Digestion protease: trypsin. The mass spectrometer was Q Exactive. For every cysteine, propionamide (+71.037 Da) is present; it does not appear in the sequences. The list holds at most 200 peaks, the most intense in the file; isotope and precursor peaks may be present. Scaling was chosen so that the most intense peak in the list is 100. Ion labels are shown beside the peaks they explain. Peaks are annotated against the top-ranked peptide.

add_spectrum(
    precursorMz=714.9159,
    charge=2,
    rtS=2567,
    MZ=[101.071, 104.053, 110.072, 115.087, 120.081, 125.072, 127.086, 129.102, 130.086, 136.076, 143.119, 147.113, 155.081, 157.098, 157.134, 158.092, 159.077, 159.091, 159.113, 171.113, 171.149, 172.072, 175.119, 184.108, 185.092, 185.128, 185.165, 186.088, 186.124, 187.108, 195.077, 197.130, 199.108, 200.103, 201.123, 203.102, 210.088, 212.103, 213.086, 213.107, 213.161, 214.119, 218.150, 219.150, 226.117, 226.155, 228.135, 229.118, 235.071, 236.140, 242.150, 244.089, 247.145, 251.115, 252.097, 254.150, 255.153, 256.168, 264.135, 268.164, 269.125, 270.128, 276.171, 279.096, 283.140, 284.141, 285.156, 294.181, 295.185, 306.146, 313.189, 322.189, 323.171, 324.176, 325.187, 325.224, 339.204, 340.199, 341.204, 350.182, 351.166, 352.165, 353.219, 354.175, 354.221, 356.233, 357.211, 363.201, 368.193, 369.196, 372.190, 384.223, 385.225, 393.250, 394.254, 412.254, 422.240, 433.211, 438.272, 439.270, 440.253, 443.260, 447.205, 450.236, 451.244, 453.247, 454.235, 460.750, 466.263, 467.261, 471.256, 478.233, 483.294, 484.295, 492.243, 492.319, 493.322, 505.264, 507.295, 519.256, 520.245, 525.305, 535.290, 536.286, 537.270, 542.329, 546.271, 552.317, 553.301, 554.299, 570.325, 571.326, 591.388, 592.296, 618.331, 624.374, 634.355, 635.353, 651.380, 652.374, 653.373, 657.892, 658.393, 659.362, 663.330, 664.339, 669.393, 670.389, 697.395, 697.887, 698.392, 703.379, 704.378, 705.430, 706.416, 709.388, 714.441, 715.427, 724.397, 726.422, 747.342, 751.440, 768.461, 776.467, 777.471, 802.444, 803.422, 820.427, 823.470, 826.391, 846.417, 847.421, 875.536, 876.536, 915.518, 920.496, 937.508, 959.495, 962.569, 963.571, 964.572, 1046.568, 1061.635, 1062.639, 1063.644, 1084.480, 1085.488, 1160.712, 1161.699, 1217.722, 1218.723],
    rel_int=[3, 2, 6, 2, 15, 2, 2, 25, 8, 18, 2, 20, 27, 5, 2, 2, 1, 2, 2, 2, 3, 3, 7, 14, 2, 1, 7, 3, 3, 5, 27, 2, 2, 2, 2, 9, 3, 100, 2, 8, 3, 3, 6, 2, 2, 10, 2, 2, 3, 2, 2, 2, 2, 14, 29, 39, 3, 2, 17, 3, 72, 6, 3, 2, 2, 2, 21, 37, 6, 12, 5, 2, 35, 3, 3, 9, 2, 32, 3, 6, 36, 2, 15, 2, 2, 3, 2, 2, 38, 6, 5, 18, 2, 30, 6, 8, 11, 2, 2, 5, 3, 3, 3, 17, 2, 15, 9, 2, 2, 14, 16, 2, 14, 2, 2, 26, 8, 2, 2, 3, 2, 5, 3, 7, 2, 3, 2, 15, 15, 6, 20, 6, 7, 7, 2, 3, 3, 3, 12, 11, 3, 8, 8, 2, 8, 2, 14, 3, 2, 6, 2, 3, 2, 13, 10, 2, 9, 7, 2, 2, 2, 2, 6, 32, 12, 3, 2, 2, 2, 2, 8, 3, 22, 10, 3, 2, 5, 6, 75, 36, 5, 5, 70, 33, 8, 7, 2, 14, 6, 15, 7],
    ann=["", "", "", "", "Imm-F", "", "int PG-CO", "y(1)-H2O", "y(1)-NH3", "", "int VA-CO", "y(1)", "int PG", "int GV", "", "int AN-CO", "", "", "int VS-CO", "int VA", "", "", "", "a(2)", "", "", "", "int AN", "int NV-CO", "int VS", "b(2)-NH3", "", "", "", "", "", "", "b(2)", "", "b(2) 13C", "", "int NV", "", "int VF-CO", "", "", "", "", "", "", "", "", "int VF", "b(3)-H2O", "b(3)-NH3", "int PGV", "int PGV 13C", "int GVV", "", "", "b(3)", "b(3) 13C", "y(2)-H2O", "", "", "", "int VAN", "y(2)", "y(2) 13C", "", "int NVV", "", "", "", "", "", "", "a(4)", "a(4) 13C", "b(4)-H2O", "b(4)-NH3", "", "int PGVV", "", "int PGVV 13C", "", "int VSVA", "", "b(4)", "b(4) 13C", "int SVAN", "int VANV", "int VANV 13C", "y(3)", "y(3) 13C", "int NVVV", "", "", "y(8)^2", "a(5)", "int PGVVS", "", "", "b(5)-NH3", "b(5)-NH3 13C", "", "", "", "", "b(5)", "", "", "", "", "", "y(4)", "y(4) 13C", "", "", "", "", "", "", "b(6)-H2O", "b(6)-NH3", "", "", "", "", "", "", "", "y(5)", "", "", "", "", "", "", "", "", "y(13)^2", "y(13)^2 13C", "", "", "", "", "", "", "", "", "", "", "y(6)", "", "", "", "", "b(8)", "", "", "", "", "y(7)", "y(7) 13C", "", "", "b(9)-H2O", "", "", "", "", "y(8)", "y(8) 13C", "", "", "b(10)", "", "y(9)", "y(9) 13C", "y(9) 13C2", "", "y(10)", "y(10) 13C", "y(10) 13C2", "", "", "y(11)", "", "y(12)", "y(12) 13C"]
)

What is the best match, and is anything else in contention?
NPGVVSVANVVVFK - near certain, 99%

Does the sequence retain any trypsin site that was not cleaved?
It has none.

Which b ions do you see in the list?
b2, b3, b4, b5, b8 and b10.

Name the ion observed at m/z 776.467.
m/z 776.467 = y(7); the last 7 residues (ANVVVFK), charge 1+.

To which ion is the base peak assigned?
Peak m/z 212.103 -> b(2): the first 2 residues (NP), charge 1+.